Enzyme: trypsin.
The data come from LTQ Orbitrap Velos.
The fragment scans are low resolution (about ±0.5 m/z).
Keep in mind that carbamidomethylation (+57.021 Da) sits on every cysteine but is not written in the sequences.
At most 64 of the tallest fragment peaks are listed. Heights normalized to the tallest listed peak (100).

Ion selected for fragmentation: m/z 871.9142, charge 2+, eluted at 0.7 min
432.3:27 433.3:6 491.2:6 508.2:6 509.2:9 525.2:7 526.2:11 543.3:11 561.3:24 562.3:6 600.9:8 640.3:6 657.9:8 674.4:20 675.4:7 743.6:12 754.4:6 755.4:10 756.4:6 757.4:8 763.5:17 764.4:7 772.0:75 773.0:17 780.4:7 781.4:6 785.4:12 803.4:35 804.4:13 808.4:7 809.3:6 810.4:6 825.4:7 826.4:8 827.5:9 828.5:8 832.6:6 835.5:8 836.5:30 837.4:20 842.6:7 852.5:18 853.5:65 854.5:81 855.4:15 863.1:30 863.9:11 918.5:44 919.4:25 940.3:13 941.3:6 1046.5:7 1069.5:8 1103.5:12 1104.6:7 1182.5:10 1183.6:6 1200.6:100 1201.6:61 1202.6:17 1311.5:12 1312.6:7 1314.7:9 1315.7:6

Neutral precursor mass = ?
1741.814 Da, the result of (m/z minus 1.00728) times 2.

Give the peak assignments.
432.3 is y4, 433.3 is y4 M+1, 525.2 is b6-18, 526.2 is b6-17, 543.3 is b6 or y5-18, 561.3 is y5, 562.3 is y5 M+1, 600.9 is y11^2+, 640.3 is b7, 657.9 is y12^2+, 674.4 is y6, 675.4 is y6 M+1, 743.6 is y14^2+, 772.0 is y15^2+, 785.4 is y7-18, 803.4 is y7, 804.4 is y7 M+1, 808.4 is b9-17, 825.4 is b9, 827.5 is y16-18^2+, 836.5 is y16^2+, 863.1 is precursor-18^2+, 918.5 is y8, 919.4 is y8 M+1, 940.3 is b10, 941.3 is b10 M+1, 1046.5 is y9, 1069.5 is b11, 1103.5 is y10, 1104.6 is y10 M+1, 1182.5 is b12, 1200.6 is y11, 1201.6 is y11 M+1, 1311.5 is b13, 1312.6 is b13 M+1, 1314.7 is y12, 1315.7 is y12 M+1

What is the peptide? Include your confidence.
AEGGNNPGKDEIESGLR (very high, 99%)

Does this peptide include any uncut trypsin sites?
The sequence shows 1: after K9.

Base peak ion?
m/z 1200.6 corresponds to y11, i.e. the last 11 residues (PGKDEIESGLR), charge 1+.

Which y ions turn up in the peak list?
y4, y5, y6, y7, y8, y9, y10, y11, y12, y14, y15 and y16.